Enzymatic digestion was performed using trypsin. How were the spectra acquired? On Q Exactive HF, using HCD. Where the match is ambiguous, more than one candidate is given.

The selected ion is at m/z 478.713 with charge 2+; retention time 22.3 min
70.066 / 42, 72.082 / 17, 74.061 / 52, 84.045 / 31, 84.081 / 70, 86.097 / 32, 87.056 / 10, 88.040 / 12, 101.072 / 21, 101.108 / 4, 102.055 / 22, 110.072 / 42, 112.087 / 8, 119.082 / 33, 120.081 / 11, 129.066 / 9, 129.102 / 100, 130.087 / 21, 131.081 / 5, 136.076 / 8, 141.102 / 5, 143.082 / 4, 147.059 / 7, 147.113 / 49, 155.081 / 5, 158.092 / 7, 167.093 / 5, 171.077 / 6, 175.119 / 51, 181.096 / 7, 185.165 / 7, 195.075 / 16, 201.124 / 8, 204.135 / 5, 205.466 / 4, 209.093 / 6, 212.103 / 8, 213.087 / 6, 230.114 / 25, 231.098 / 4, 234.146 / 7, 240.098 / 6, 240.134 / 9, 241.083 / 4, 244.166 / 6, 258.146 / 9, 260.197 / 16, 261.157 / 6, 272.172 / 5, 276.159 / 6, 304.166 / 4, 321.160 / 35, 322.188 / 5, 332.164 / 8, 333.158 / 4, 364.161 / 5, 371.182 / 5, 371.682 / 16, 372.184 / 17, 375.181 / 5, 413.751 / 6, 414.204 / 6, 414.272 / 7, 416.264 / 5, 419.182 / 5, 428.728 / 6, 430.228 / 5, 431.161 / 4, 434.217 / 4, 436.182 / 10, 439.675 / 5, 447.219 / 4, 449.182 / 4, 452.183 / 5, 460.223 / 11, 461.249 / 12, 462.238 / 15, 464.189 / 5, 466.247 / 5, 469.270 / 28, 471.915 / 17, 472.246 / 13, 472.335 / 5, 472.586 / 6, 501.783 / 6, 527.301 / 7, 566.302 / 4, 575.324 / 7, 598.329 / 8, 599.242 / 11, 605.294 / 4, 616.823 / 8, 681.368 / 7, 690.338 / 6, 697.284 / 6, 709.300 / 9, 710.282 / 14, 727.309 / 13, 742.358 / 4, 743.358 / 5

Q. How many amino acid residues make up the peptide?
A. 7 residues.

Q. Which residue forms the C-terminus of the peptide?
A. Lysine, i.e. K.

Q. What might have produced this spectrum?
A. TQQYDC[Propionamide]K
Match probability: 90%
Lower-ranked matches: -

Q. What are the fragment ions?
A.
74.061  a1
84.045  imm(Q-NH3)
84.081  imm(K-NH3)
88.040  imm(D)
101.072  imm(Q)
101.108  imm(K)
129.102  y1-H2O
130.087  y1-NH3
136.076  imm(Y)
147.113  y1
212.103  b2-H2O
213.087  b2-NH3
230.114  b2
321.160  y2
364.161  y5++
419.182  y6-H2O++
436.182  y3
709.300  y5-H2O
710.282  y5-NH3
727.309  y5

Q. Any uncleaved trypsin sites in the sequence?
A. No site was missed.

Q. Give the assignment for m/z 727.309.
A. Assignment for m/z 727.309: y5, i.e. the last 5 residues (QYDCK), charge 1+.

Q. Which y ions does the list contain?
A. y1, y2, y3 and y5.

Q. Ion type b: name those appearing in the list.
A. b2.